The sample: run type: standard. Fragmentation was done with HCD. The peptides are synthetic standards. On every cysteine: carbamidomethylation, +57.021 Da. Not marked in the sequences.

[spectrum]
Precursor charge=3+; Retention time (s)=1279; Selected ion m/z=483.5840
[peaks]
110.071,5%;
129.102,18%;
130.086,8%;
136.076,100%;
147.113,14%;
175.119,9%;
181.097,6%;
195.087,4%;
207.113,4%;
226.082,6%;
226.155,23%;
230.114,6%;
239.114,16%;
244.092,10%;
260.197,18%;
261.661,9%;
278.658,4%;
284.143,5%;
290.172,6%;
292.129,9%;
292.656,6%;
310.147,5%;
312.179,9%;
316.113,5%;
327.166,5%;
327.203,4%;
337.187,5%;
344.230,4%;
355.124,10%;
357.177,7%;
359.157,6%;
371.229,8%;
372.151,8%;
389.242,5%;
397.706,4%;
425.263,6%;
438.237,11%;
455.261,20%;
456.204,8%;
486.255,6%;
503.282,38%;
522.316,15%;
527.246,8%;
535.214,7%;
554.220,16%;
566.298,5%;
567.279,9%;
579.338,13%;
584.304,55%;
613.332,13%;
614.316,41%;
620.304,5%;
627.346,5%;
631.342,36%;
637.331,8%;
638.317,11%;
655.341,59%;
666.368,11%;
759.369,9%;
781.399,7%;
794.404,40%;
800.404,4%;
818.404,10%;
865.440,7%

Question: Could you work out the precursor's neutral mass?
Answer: First m/z − 1.00728, then × 3: 1447.730 Da.

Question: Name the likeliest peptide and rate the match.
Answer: KPTQEAYQNELK
Est. probability: 99%

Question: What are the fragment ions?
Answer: 136.08: immonium Y, 655.34: b6, 584.30: b5, 614.32: y5-NH3, 794.40: y6, 503.28: y4, 631.34: y5, 226.16: b2, 455.26: b4, 129.10: y1-H2O, 260.20: y2, 147.11: y1, 613.33: y5-H2O, 638.32: b6-NH3, 438.24: b4-NH3, 818.40: b7, 244.09: int. NE, 292.13: int. YQ, 567.28: b5-NH3, 371.23: y3-H2O, 372.15: int. QNE, 637.33: b6-H2O, 527.25: int. PTQEA, 130.09: y1-NH3, 865.44: y7, 357.18: int. NEL, 535.21: int. YQNE, 486.26: y4-NH3, 226.08: int. NE-H2O, 292.66: b5(2+), 359.16: int. TQE, 230.11: int. TQ, 566.30: b5-H2O, 389.24: y3, 327.17: int. PTQ, 627.35: a6, 284.14: b5-NH3(2+), 397.71: y6(2+), 327.20: b3